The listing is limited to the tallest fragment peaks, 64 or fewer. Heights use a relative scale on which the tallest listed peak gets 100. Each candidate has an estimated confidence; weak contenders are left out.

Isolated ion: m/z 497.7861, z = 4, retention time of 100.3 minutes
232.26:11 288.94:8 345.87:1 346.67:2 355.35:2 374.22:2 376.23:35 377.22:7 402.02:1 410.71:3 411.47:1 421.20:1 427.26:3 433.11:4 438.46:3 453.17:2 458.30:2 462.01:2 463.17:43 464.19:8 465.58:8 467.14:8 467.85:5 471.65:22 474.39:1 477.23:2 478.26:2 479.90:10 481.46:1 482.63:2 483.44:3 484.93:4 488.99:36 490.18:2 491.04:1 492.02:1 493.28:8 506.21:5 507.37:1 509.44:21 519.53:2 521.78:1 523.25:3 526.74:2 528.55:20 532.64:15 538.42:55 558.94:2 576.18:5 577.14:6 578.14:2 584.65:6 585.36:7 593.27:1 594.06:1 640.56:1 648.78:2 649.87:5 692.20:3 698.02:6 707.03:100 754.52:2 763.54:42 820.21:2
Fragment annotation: y1 = 376.23, y2 = 463.17, y2 2+ = 232.26, y7 2+ = 528.55, y9 2+ = 648.78, y12 3+ = 532.64, b2 = 506.21, b3 = 577.14, b4 = 692.20, b5 = 820.21, b6 2+ = 467.14, b9 2+ = 649.87, b10 2+ = 707.03, b11 2+ = 763.54, y1 M+1 = 377.22, y2 M+1 = 464.19, b2 M+1 = 507.37, b3 M+1 = 578.14
Candidate peptides: {"(tmt)-YIADQLDHLNISK(tmt)": "very strong"}
Calculated mass: 1987.1144 Da | Precursor error: +0.4 ppm | Matched intensity: 55% | Backbone bonds with an ion: 10 of 12 | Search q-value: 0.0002 | Order not shown by the fragments: D7-L9

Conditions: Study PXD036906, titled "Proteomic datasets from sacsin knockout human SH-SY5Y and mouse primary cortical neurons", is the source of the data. The sample under study is from Mus musculus. Digest: trypsin. Fragmentation by CID. Fragments were measured at unit resolution, so match them within 0.5 m/z.